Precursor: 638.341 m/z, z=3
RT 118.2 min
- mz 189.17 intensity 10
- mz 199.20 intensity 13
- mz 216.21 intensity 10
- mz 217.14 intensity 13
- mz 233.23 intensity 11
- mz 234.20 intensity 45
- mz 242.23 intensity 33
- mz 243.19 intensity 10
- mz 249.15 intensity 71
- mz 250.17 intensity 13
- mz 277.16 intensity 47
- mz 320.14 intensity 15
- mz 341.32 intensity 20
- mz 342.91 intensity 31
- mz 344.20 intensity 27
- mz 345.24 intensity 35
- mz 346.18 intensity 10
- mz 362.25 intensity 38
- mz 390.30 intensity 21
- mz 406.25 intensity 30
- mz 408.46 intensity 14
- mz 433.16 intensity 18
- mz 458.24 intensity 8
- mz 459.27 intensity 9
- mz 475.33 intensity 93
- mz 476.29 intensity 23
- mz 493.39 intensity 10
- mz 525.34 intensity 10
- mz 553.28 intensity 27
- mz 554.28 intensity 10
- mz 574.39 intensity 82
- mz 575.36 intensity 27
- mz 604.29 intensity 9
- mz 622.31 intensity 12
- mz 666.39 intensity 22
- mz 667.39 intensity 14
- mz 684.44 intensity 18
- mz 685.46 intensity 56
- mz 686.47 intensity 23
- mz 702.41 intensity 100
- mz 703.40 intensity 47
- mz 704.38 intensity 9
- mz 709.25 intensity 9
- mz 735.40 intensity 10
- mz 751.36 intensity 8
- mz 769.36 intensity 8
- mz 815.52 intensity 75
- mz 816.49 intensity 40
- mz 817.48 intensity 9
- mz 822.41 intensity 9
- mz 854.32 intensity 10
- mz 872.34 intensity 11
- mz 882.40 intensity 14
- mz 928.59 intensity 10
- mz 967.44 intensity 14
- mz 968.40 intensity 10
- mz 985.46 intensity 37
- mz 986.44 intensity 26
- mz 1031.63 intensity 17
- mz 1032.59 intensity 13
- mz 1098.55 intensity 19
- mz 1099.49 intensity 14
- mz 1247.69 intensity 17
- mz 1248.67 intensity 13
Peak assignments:
234.20 → y2+ +SK
362.25 → y3+ +Q
475.33 → y4+ +L
574.39 → y5+ +V
702.41 → y6+ +Q
815.52 → y7+ +I
408.46 → y7++
928.59 → y8+ +I
1031.63 → y9+ +C
1247.69 → y11+ +SE
277.16 → b2+ +YL
406.25 → b3+ +E
553.28 → b4+ +F
666.39 → b5+ +I
882.40 → b7+ +SE
985.46 → b8+ +C
493.39 → b8++
1098.55 → b9+ +I
216.21 → y2-H2O+
217.14 → y2-NH3+
344.20 → y3-H2O+
345.24 → y3-NH3+
684.44 → y6-H2O+
685.46 → y6-NH3+
735.40 → b6-H2O+
967.44 → b8-H2O+
249.15 → a2+
525.34 → a4+
476.29 → y4+ iso1
554.28 → b4+ iso1
575.36 → y5+ iso1
686.47 → y6-NH3+ iso1
703.40 → y6+ iso1
816.49 → y7+ iso1
968.40 → b8-H2O+ iso1
986.44 → b8+ iso1
1032.59 → y9+ iso1
1099.49 → b9+ iso1
1248.67 → y11+ iso1
Potential peptides:
1. YLEFISECIIQVLQSK (confidence 99%)
Mods: none
Elemental formula: C88H141N19O26S
Intensity explained: 79%
Bond coverage: 12 of 15
Organism: Homo sapiens
Precursor neutral mass: 1912.001 Da
Order not fixed by the main ion series: Y1-L2, S6-E7, S15-K16

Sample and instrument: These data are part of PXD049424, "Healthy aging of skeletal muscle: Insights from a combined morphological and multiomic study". The sample derives from Homo sapiens. Recorded for this sample: material: skeletal muscle biopsy; clinical group: healthy (no neuromuscular disorder); extract: whole tissue protein lysate, tryptic digest. The proteins had been digested by trypsin. Spectra from Orbitrap Fusion Lumos, fragmentation method HCD. Fragments were measured at unit resolution, so match them within 0.5 m/z.